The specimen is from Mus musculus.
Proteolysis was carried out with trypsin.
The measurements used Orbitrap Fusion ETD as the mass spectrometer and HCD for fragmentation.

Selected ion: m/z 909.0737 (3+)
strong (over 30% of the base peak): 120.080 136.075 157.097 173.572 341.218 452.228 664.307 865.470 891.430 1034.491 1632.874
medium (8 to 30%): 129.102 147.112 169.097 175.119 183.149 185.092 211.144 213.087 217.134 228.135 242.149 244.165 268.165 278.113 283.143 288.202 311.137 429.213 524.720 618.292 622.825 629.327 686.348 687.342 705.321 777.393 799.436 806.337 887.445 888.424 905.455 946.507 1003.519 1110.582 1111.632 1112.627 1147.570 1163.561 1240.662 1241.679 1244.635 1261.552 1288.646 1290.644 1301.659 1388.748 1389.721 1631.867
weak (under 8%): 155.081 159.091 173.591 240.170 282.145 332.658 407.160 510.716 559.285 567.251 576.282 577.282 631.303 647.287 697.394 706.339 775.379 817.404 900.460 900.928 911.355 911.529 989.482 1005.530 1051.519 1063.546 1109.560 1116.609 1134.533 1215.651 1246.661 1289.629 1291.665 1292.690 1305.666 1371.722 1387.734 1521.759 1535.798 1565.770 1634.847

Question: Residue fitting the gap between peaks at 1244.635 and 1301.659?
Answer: The spacing of 57.024 matches glycine (G), whose residue mass is 57.021.

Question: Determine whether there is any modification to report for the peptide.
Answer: Yes, methylthio (MMTS) blocking on C6.

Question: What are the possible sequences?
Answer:
#1 YFYDQC(mmts)PAVAGYGPIEQLPDYNR, probability 99%

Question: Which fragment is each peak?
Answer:
  175.119 y1
  452.228 y3
  567.251 y4
  664.307 y5
  332.658 y5++
  777.393 y6
  905.455 y7
  1034.491 y8
  1147.570 y9
  1244.635 y10
  622.825 y10++
  1301.659 y11
  1521.759 y13
  311.137 b2
  647.287 y5-NH3
  887.445 y7-H2O
  888.424 y7-NH3
  283.143 a2
  228.135 VAG internal
  242.149 AVA internal
  268.165 PAV internal
  278.113 GYG internal
  407.160 YDQ internal
  120.080 immonium F
  136.075 immonium Y

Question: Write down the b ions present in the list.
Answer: b2.

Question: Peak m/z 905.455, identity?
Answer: m/z 905.455 represents y7, namely the last 7 residues (QLPDYNR), charge 1+.

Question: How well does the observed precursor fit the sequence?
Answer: Calculated m/z 909.0736 implies an error of +0.2 ppm.